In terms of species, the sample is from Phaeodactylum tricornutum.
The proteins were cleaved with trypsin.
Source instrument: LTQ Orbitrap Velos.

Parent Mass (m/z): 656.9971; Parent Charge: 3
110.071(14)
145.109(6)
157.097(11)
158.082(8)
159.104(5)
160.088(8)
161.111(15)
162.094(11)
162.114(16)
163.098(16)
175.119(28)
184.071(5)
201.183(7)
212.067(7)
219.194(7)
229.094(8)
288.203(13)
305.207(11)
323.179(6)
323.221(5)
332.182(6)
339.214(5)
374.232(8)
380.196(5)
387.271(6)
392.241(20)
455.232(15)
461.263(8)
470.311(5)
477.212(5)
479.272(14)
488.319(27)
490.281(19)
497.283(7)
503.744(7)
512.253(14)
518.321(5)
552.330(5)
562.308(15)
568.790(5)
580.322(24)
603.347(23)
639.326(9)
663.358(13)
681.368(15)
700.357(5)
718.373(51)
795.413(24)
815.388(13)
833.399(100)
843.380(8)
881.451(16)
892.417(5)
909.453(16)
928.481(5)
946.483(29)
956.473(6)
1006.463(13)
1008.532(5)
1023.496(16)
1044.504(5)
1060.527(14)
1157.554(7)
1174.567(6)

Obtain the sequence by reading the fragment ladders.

The precursor's neutral mass is 1967.969 Da, given m/z 656.9971 and charge 3+.

Here is the y series, read from the C-terminus and starting from water plus a proton (19.018):
y1 175.119: +156.101 = R
y2 288.203: +113.084 = L/I
y3 387.271: +99.068 = V
y4 488.319: +101.048 = T
y5 603.347: +115.028 = D
y6 718.373: +115.026 = D
y7 833.399: +115.026 = D
y8 946.483: +113.084 = L/I
y9 1060.527: +114.044 = N
y10 1174.567: +114.040 = N
Between the last y ion and the whole peptide (MH+): 794.41 = an unassigned stretch

b ions read from the N-terminal end; the starting point is a proton (1.007):
b1 392.241: +391.234 = S with the terminal +304.21
b2 479.272: +87.031 = S
b3 580.322: +101.050 = T
b4 681.368: +101.046 = T
b5 795.413: +114.045 = N
b6 909.453: +114.040 = N
b7 1023.496: +114.043 = N

Record: peptide (itraq8)-SSTTNNNLDDDTVLR, matched; mass 1967.970 Da, calculated. These steps cannot tell L from I.

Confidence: confident, 99%
Explained peaks:
y7: 833.399
y6: 718.373
y8: 946.483
y1: 175.119
y4: 488.319
b3: 580.322
b5: 795.413
y5: 603.347
b1: 392.241
b7: 1023.496
b6: 909.453
b4: 681.368
b3-H2O: 562.308
b2: 479.272
y9: 1060.527
b4-H2O: 663.358
y7-H2O: 815.388
y2: 288.203
b2-H2O: 461.263
internal NN: 229.094
y10: 1174.567
y3: 387.271
a3: 552.330
y8-H2O: 928.481
y6-H2O: 700.357
y4-H2O: 470.311